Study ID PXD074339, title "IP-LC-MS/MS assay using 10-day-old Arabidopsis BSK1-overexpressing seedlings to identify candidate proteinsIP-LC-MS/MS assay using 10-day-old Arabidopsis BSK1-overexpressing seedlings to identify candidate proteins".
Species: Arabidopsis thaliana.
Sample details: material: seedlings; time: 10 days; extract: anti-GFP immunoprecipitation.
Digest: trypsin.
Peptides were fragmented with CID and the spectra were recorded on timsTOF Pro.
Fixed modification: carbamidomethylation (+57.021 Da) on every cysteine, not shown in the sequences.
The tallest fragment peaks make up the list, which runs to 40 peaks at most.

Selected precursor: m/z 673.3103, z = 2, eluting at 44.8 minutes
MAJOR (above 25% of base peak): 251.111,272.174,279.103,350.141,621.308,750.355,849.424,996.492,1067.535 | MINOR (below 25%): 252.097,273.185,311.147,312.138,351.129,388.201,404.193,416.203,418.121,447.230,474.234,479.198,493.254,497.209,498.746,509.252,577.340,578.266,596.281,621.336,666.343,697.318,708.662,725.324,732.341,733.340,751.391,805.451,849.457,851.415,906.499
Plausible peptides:
- DYAFVEFSDPR | firm, 99%
Elemental formula: C62H84N14O20
Share of listed intensity explained: 85%
Bond coverage: 7 of 10
Precursor neutral mass: 1344.606 Da
What each peak is:
849.424 y7
750.355 y6
272.174 y2
350.141 b3
621.308 y5
279.103 b2
996.492 y8
251.111 a2
1067.535 y9
497.209 b4
596.281 b5
479.198 b4-H2O
474.234 y4
498.746 y8^2+
578.266 b5-H2O
732.341 y6-H2O
447.230 internal AFVE
725.324 b6
416.203 y7-H2O^2+